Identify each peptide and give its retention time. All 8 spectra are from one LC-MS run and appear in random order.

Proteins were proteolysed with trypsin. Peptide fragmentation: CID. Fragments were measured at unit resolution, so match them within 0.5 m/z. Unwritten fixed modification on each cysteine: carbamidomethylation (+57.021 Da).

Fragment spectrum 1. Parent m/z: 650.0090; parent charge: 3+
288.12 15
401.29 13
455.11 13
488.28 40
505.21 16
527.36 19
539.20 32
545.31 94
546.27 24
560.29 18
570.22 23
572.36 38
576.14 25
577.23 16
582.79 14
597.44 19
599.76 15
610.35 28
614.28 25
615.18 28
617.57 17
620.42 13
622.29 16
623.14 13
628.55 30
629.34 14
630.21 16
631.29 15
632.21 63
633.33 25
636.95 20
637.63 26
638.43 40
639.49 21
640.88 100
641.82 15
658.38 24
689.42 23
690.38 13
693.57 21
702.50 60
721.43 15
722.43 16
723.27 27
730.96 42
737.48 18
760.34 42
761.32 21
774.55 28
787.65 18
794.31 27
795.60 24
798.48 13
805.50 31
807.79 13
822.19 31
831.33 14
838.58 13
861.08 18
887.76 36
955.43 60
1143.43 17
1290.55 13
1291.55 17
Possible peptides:
  VQQVDTTGAGDAFIGSLLR (prob. 0.99)
Annotated peaks: 545.31 y5, 702.50 b14^2+, 730.96 b15^2+, 488.28 y4, 572.36 b12^2+, 887.76 b18^2+, 805.50 y7, 822.19 b17-18^2+, 774.55 b16^2+, 658.38 y6, 546.27 y5 13C, 570.22 b5, 636.95 b13-18^2+, 527.36 y5-18, 861.08 y17^2+, 560.29 y11^2+, 1143.43 b12, 288.12 y2, 831.33 b17^2+, 455.11 b4, 1290.55 b13, 401.29 y3
RT (min): 74.4

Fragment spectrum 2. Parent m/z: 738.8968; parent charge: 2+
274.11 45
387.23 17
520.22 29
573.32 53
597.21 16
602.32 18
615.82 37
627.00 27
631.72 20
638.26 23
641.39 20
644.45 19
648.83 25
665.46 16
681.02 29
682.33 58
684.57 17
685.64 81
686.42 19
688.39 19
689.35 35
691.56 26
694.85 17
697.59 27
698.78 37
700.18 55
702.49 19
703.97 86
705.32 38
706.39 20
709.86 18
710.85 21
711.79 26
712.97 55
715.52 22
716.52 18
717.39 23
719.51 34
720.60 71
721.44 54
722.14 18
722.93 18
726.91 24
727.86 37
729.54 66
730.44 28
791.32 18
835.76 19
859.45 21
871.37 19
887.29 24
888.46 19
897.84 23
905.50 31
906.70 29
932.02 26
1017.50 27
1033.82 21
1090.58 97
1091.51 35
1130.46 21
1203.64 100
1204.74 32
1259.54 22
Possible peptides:
  ICIGQNFALLEAK (prob. 0.95)
Annotated peaks: 1203.64 y11, 1090.58 y10, 729.54 parent-18^2+, 682.33 y12^2+, 573.32 y5, 274.11 b2, 1091.51 y10 13C, 1204.74 y11 13C, 905.50 y8, 1017.50 b9, 1259.54 b11, 1130.46 b10, 644.45 y6, 791.32 y7, 602.32 y11^2+, 387.23 b3
RT (min): 65.4

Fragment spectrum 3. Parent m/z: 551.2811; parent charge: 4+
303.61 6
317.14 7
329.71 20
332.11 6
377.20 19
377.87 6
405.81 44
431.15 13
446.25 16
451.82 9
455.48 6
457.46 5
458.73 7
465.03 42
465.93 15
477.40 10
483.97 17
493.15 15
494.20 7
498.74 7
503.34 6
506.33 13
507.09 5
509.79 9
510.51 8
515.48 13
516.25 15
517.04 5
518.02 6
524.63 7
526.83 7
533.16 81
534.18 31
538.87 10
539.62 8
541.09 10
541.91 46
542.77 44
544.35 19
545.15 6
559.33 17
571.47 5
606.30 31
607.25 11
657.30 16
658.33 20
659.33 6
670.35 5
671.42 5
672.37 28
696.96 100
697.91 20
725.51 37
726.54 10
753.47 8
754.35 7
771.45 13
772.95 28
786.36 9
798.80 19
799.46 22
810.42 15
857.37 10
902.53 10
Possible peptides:
  HLNAGIFGPGADGHSLPAEVSR (prob. 0.99)
Annotated peaks: 696.96 y14^2+, 533.16 y16^3+, 405.81 b8^2+, 465.03 y14^3+, 725.51 y15^2+, 606.30 b6, 772.95 b16^2+, 658.33 y6, 329.71 y6^2+, 798.80 y16^2+, 544.35 y5-17, 493.15 b5, 810.42 b8, 771.45 y7, 607.25 b6 13C, 857.37 b18^2+, 753.47 b7, 494.20 b5 13C, 545.15 y5-17 13C, 659.33 y6 13C, 303.61 b6^2+
RT (min): 48.6

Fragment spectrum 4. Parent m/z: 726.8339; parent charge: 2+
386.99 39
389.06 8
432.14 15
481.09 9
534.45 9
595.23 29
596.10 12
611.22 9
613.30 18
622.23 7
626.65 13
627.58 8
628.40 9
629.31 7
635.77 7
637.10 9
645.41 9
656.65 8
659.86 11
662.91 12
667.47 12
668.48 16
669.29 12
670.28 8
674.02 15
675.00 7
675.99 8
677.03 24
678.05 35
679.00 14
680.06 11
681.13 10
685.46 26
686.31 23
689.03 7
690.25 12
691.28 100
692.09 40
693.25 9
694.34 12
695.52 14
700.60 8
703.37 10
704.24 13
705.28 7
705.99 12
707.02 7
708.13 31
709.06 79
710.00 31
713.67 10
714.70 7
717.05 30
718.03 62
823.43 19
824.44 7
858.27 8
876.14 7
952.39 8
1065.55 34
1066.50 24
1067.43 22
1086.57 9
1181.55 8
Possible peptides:
  LSANDEEVYDAAR (prob. 0.99)
Annotated peaks: 718.03 parent-18^2+, 595.23 y5, 823.43 y7, 613.30 b6-17, 432.14 y4, 596.10 y5 13C, 694.34 y6, 534.45 y9^2+, 952.39 y8, 858.27 b8, 1181.55 y10, 824.44 y7 13C
RT (min): 39.4

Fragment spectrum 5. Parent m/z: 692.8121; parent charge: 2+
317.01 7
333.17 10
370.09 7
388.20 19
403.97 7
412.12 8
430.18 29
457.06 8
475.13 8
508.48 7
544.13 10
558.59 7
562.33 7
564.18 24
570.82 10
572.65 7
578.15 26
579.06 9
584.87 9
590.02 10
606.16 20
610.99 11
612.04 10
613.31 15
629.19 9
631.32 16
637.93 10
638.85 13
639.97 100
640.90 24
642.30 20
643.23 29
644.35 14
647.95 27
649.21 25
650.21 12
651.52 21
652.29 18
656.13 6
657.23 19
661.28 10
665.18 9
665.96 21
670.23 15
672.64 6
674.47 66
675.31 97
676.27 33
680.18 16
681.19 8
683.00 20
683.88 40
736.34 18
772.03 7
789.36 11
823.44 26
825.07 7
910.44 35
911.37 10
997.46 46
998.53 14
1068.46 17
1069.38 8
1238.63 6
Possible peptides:
  SSAAASSSSASSAADK (prob. 0.99)
Annotated peaks: 997.46 y11, 683.88 parent-18^2+, 910.44 y10, 578.15 y6, 823.44 y9, 388.20 b5, 736.34 y8 or b9, 1068.46 y12, 631.32 b8-18 or y7-18, 998.53 y11 13C, 789.36 b10-18, 333.17 y3, 911.37 y10 13C, 579.06 y6 13C, 1069.38 y12 13C, 475.13 b6, 457.06 b6-18, 317.01 b4, 562.33 b7, 370.09 b5-18, 1238.63 b15
RT (min): 12.6

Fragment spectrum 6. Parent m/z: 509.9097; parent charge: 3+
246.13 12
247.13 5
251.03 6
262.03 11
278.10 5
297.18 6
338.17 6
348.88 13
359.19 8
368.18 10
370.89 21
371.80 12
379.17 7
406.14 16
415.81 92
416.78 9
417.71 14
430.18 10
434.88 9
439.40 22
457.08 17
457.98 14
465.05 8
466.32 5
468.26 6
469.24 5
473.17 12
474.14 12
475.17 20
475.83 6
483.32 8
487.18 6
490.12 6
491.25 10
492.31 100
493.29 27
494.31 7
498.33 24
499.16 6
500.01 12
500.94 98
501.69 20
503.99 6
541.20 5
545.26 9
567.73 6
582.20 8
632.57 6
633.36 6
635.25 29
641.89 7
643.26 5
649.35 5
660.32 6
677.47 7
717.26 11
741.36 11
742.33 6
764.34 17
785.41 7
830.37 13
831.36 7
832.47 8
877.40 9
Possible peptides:
  GRPEAANDGDDALAR (prob. 0.99)
Annotated peaks: 492.31 b10^2+, 406.14 b8^2+, 348.88 b7^2+, 474.14 y9^2+, 246.13 y2, 717.26 y7, 491.25 y14^3+, 430.18 y4, 545.26 y5, 434.88 b9^2+, 483.32 b10-18^2+ or a5, 832.47 y8, 582.20 b6, 641.89 b13^2+, 677.47 b14^2+, 660.32 y6, 643.26 y6-17
RT (min): 22.2

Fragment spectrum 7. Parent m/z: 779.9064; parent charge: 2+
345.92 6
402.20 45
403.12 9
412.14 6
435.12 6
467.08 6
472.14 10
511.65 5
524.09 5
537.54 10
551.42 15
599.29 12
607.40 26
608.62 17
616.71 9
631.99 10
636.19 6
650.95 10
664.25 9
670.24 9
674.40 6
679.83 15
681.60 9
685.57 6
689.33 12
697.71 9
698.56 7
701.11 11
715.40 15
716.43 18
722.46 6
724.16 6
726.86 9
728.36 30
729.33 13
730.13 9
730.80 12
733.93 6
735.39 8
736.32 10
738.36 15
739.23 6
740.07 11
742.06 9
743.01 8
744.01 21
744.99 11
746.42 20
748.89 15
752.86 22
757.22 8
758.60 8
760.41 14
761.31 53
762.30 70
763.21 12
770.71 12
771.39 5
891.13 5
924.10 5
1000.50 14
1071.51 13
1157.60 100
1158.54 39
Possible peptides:
  SLSLSAGSKPNDPSAK (prob. 0.99)
Annotated peaks: 1157.60 b12, 402.20 y4, 1158.54 y12, 728.36 y7, 679.83 y14^2+, 1000.50 y10, 729.33 y7 13C, 1071.51 y11, 736.32 y15^2+, 403.12 y4 13C
RT (min): 27.2

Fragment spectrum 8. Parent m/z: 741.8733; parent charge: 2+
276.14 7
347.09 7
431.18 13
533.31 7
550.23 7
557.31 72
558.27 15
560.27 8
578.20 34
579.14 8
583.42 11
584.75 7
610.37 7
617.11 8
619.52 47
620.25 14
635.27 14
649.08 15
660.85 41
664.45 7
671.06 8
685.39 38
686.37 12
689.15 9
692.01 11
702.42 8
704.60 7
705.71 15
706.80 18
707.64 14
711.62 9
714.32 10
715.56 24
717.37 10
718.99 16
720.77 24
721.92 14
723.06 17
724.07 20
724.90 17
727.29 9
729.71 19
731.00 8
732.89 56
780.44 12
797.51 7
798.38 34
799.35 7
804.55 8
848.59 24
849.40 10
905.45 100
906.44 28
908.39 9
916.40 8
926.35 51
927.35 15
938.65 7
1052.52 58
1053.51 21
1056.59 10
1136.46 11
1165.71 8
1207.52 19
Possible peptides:
  GEMLFGYQPLATR (prob. 0.99)
Annotated peaks: 905.45 y8, 557.31 y5, 1052.52 y9, 732.89 parent-18^2+, 926.35 b8, 685.39 y6, 578.20 b5, 798.38 b7, 906.44 y8 13C, 1053.51 y9 13C, 1207.52 b11, 927.35 b8 13C, 649.08 y11^2+, 558.27 y5 13C, 635.27 b6, 431.18 b4, 686.37 y6 13C, 1136.46 b10, 583.42 y10^2+, 908.39 b8-18, 1165.71 y10, 579.14 b5 13C, 560.27 b5-18, 550.23 a5, 276.14 y2, 799.35 b7 13C, 347.09 y3
RT (min): 63.9